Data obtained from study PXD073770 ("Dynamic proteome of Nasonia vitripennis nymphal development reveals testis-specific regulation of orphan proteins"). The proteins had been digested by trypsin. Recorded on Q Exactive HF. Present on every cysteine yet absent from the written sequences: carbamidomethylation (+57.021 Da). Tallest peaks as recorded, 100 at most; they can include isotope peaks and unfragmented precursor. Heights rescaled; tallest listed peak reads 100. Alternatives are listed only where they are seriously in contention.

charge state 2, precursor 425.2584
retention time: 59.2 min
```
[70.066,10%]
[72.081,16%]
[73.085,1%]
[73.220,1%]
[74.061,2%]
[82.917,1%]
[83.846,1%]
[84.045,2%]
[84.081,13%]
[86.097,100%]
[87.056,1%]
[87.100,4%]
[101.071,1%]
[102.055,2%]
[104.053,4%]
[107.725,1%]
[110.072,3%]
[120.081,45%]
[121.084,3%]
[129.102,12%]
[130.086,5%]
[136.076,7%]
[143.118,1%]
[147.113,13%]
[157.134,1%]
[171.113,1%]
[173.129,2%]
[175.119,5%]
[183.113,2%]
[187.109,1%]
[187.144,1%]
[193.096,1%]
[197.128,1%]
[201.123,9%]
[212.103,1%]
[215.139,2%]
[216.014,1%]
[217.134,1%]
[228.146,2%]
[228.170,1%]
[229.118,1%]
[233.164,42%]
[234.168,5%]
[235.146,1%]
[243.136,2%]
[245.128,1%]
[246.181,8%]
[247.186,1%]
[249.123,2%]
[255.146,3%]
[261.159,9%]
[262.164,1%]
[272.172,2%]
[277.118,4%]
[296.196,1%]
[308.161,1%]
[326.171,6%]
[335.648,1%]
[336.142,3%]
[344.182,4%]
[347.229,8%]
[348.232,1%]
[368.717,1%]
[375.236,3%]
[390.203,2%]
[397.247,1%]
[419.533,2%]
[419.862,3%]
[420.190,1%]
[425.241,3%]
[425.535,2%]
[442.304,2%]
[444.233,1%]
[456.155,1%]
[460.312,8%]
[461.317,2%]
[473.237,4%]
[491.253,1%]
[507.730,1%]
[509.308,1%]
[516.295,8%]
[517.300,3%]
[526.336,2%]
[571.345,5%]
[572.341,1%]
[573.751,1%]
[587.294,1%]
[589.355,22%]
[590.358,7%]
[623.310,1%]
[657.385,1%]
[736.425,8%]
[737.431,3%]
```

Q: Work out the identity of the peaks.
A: 147.113 -> y1 +K | 246.181 -> y2 +V | 347.229 -> y3 +T | 460.312 -> y4 +L | 589.355 -> y5 +E | 736.425 -> y6 +F | 368.717 -> y6(2+) | 261.159 -> b2 +LF | 390.203 -> b3 +E | 129.102 -> y1-H2O | 130.086 -> y1-NH3 | 228.170 -> y2-H2O | 442.304 -> y4-H2O | 571.345 -> y5-H2O | 233.164 -> a2 | 173.129 -> internal TV-CO | 183.113 -> internal TV-H2O | 187.144 -> internal LT-CO | 197.128 -> internal LT-H2O | 201.123 -> internal TV | 215.139 -> internal LT | 243.136 -> internal EL | 249.123 -> internal FE-CO | 277.118 -> internal FE | 326.171 -> internal ELT-H2O | 344.182 -> internal ELT | 491.253 -> internal FELT | 72.081 -> immonium V | 74.061 -> immonium T | 84.045 -> immonium E-H2O | 84.081 -> immonium K-NH3 | 86.097 -> immonium L/I | 102.055 -> immonium E | 120.081 -> immonium F | 73.085 -> immonium V 13C | 87.100 -> immonium L/I 13C | 121.084 -> immonium F 13C | 234.168 -> a2 13C | 247.186 -> y2 13C | 262.164 -> b2 13C | 348.232 -> y3 13C | 461.317 -> y4 13C | 590.358 -> y5 13C | 737.431 -> y6 13C

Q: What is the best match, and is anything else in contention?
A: LFELTVK (99%)

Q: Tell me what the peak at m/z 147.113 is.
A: m/z 147.113 is y1: the last residue (K), charge 1+.

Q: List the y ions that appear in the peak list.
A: y1, y2, y3, y4, y5 and y6.